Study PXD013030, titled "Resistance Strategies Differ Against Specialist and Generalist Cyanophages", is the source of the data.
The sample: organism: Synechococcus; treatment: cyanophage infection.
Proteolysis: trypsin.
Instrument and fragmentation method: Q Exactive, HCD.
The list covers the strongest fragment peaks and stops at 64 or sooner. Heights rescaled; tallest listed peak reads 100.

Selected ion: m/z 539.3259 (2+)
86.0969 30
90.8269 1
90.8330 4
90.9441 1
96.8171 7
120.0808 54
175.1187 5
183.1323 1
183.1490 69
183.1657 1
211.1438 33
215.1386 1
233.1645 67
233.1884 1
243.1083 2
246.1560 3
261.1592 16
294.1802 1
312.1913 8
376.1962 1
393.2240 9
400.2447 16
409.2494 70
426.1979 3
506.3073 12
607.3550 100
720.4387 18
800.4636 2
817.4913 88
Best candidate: FLPITLFAR
Confidence in the match: 99%
Could also be: none
Mods: none
Formula: C54H84N12O11
Calculated mass: 1076.6383 Da
Error: -0.9 ppm
Matched intensity: 97%
Bond coverage: 7 of 8
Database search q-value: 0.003
What each peak is: 175.1187 (y(1)), 246.1560 (y(2)), 393.2240 (y(3)), 506.3073 (y(4)), 607.3550 (y(5)), 720.4387 (y(6)), 817.4913 (y(7)), 409.2494 (y(7)^2+), 261.1592 (b(2)), 376.1962 (y(3)-NH3), 800.4636 (y(7)-NH3), 400.2447 (y(7)-H2O^2+), 233.1645 (a(2)), 183.1490 (int LP-CO), 211.1438 (int LP), 215.1386 (int IT), 294.1802 (int PIT-H2O), 312.1913 (int PIT), 86.0969 (immonium L/I), 120.0808 (immonium F)